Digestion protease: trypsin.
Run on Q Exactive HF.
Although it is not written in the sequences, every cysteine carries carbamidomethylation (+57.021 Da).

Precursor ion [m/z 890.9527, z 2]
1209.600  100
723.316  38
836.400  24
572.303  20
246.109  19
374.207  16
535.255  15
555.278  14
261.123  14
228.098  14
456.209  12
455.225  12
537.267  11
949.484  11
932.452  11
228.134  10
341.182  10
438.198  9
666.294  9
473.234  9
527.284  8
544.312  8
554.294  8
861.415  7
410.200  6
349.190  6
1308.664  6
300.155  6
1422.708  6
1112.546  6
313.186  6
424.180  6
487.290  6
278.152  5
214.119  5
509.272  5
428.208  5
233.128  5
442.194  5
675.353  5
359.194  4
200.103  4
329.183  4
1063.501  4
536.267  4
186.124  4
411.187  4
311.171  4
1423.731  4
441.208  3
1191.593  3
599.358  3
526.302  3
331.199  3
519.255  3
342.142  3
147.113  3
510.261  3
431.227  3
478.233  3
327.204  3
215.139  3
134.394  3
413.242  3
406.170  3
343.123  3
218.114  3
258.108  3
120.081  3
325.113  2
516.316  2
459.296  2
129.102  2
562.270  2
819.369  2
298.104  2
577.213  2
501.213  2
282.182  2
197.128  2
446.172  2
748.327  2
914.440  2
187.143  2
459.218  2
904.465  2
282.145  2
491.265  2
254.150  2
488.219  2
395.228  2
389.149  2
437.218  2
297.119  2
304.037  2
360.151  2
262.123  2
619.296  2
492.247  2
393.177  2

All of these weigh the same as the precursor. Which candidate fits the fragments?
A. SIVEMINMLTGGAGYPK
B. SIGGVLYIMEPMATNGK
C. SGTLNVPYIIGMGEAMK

C: SGTLNVPYIIGMGEAMK. Matched b and y ions: 1 for A, 1 for B and 17 for C.

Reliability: 99%
Assignments: {"y11": 1209.600, "y7": 723.316, "y8": 836.400, "b6": 572.303, "b3": 246.109, "PYI internal": 374.207, "y5": 535.255, "b6-NH3": 555.278, "y2-NH3": 261.123, "b3-H2O": 228.098, "b5-NH3": 456.209, "b5-H2O": 455.225, "y9": 949.484, "y9-NH3": 932.452, "LN internal": 228.134, "b4-H2O": 341.182, "y6": 666.294, "b5": 473.234, "a6": 544.312, "b6-H2O": 554.294, "y3": 349.190, "y12": 1308.664, "y13": 1422.708, "y10": 1112.546, "PYII internal": 487.290, "y2": 278.152, "NV internal": 214.119, "PYIIGM internal": 675.353, "b4": 359.194, "TLN internal": 329.183, "NV-CO internal": 186.124, "NVP internal": 311.171, "y11-H2O": 1191.593, "a4": 331.199, "y1": 147.113, "y4": 478.233, "LNV internal": 327.204, "TL internal": 215.139, "a3": 218.114, "GEA internal": 258.108, "y1-H2O": 129.102, "y8-NH3": 819.369, "VP internal": 197.128, "TL-CO internal": 187.143, "MGEA internal": 389.149}